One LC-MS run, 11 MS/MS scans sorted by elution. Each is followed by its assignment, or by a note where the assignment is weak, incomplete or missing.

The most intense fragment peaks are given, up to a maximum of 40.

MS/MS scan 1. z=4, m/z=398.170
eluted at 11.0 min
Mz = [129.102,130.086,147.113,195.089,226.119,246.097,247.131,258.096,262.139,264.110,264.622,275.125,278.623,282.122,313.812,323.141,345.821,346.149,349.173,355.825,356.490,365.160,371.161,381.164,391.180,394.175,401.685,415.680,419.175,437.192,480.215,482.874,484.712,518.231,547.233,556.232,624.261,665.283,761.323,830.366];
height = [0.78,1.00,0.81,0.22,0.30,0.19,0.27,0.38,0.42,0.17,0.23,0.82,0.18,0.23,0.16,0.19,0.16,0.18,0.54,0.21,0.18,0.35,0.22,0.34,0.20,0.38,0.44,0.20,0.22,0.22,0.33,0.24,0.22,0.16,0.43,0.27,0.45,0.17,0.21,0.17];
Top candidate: unknown

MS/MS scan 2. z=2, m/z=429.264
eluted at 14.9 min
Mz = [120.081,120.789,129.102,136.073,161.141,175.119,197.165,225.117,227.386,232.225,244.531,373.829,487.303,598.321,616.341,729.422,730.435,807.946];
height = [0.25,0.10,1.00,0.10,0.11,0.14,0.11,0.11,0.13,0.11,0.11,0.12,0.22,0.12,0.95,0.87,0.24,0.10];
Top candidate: KIEQIAR - 90%
Modified residues: none
Identified fragments: {"175.119": "y1+ +R", "487.303": "y4+ +QIA", "616.341": "y5+ +E", "729.422": "y6+ +I", "598.321": "y5-H2O+"}

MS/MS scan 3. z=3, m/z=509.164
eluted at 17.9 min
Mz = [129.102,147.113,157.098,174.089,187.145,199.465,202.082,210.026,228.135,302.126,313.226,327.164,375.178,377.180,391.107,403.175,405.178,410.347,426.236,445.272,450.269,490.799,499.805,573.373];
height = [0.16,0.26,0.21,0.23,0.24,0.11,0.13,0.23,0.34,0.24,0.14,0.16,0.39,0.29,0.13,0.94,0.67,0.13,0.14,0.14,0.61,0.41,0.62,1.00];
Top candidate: no peptide assigned

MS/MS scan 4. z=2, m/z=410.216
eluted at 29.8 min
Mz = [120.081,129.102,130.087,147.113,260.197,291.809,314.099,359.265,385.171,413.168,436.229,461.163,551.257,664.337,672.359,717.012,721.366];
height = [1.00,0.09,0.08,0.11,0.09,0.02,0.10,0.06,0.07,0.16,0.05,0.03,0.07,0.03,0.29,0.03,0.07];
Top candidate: not identified

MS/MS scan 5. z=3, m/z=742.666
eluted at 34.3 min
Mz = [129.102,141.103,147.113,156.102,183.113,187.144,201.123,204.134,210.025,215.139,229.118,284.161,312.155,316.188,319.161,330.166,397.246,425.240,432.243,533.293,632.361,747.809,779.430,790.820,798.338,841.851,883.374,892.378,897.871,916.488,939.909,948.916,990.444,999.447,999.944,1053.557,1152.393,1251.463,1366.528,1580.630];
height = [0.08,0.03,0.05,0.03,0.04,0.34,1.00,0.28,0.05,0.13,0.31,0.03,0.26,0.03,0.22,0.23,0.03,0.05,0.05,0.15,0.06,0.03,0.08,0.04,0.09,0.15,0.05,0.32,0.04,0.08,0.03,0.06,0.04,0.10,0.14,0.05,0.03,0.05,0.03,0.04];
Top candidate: not identified

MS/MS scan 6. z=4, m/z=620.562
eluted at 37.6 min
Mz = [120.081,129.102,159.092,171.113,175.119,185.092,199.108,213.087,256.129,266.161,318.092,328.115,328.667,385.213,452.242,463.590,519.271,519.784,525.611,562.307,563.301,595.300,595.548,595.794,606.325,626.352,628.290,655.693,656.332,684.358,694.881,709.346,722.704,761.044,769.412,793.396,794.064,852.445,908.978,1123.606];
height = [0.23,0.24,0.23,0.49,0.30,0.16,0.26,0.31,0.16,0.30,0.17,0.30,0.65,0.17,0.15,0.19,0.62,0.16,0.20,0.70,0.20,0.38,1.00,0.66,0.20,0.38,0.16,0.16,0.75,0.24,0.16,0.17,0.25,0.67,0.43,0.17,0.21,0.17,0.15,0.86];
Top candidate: TPDDSFLEWHKPASVLHNMVR - 99%
Modified residues: none
Species: Escherichia coli
Identified fragments: {"175.119": "y1+ +R", "519.271": "y4+ +NMV", "656.332": "y5+ +H", "328.667": "y5++", "769.412": "y6+ +L", "385.213": "y6++", "1123.606": "y10+", "562.307": "y10++", "626.352": "y11++ +K", "694.881": "y12++ +H", "463.590": "y12+++", "525.611": "y13+++ +W", "852.445": "y14++ +E", "908.978": "y15++ +L", "606.325": "y15+++", "684.358": "y17+++ +SF", "722.704": "y18+++ +D", "761.044": "y19+++ +D", "793.396": "y20+++ +P", "595.300": "y20++++", "199.108": "b2+ +TP", "171.113": "a2+", "185.092": "internal-PD-CO", "213.087": "internal-PD", "256.129": "internal-PAS", "266.161": "internal-HK", "318.092": "internal-DDS", "328.115": "internal-PDD", "452.242": "internal-WHK", "120.081": "imm(F)", "159.092": "imm(W)", "595.548": "y20++++ isotope", "595.794": "y20++++ 2nd isotope"}

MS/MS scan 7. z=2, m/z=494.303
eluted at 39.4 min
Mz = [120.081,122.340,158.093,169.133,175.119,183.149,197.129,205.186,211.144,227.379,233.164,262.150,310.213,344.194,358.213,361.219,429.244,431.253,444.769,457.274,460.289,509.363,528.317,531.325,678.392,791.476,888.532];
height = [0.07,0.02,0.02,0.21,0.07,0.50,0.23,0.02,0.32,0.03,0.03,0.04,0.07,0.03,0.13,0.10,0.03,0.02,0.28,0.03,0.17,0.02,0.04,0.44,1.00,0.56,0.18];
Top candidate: VPLFAVVSR - 99%
Modified residues: none
Species: Escherichia coli
Identified fragments: {"175.119": "y1+ +R", "262.150": "y2+ +S", "361.219": "y3+ +V", "460.289": "y4+ +V", "531.325": "y5+ +A", "678.392": "y6+ +F", "791.476": "y7+ +L", "888.532": "y8+ +P", "444.769": "y8++", "197.129": "b2+ +VP", "310.213": "b3+ +L", "528.317": "b5+ +FA", "158.093": "y1-NH3+", "344.194": "y3-NH3+", "169.133": "a2+", "183.149": "internal-PL-CO", "211.144": "internal-PL", "358.213": "internal-PLF", "120.081": "imm(F)"}

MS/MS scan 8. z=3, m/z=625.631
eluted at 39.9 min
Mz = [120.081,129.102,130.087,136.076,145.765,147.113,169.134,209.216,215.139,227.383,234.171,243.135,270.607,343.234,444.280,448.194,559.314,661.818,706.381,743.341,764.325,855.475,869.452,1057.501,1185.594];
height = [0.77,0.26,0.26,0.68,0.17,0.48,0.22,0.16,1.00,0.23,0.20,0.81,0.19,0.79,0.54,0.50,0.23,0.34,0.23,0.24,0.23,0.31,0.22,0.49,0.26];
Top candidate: LEFYHQGMYFDTPVK - 99%
Modified residues: none
Species: Escherichia coli
Identified fragments: {"147.113": "y1+ +K", "343.234": "y3+ +PV", "444.280": "y4+ +T", "559.314": "y5+ +D", "706.381": "y6+ +F", "869.452": "y7+ +Y", "1057.501": "y9+ +GM", "661.818": "y11++ +HQ", "743.341": "y12++ +Y", "243.135": "b2+ +LE", "129.102": "y1-H2O+", "130.087": "y1-NH3+", "215.139": "a2+", "120.081": "imm(F)", "136.076": "imm(Y)"}

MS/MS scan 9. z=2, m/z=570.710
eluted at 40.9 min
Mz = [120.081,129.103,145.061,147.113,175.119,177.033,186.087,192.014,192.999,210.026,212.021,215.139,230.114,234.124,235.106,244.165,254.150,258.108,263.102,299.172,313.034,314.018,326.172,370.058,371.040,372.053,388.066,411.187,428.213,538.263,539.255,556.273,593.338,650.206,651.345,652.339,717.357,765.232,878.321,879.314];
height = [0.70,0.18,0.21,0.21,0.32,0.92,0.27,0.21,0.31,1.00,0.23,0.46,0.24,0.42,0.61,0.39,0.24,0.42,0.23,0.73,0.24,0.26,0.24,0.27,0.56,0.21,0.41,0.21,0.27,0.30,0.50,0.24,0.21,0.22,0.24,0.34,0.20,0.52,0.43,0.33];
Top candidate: unassigned

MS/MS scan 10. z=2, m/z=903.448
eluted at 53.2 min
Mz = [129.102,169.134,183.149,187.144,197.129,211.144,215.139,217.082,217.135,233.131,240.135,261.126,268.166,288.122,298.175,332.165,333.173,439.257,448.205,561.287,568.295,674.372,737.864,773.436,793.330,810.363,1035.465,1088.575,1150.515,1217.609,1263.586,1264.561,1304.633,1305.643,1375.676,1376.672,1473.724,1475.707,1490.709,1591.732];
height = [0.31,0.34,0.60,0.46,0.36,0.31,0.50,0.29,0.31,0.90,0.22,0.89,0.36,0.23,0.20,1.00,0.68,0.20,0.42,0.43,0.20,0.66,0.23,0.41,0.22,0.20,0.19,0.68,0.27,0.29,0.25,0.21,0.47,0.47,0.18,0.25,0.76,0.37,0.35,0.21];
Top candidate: LTTDASEWEVLLDGEK - 90%
Modified residues: none
Species: Escherichia coli
Identified fragments: {"333.173": "y3+ +GEK", "448.205": "y4+ +D", "561.287": "y5+ +L", "674.372": "y6+ +L", "773.436": "y7+ +V", "1088.575": "y9+ +WE", "1217.609": "y10+ +E", "1304.633": "y11+ +S", "1375.676": "y12+ +A", "1490.709": "y13+ +D", "1591.732": "y14+ +T", "215.139": "b2+ +LT", "1473.724": "b13+", "129.102": "y1-H2O+", "197.129": "b2-H2O+", "298.175": "b3-H2O+", "187.144": "a2+", "217.082": "internal-TD", "1305.643": "y11+ isotope", "1376.672": "y12+ isotope"}

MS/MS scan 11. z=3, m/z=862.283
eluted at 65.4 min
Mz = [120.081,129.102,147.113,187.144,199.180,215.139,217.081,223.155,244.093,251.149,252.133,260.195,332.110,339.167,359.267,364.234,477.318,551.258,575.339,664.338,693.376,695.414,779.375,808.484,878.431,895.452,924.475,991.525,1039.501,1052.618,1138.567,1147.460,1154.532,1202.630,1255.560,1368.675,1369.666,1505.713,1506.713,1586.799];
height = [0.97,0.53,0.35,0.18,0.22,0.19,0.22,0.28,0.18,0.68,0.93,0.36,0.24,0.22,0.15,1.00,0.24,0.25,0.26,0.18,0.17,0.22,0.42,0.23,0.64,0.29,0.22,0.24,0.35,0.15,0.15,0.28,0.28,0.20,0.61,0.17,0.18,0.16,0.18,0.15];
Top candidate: unidentified

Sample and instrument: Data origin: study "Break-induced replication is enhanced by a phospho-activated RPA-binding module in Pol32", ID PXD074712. The study covers Escherichia coli and Saccharomyces cerevisiae. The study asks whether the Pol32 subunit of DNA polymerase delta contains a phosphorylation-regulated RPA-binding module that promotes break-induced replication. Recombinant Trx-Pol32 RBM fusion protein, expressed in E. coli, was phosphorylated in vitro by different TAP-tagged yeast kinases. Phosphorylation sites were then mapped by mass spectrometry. Sample conditions: material: recombinant Trx-Pol32 RBM (aa 248-264) fusion protein expressed in E. coli; treatment: in vitro kinase reaction with TAP-tagged Rim11. Proteolysis: trypsin. MS instrument: Orbitrap Exploris 480 | fragmentation: HCD.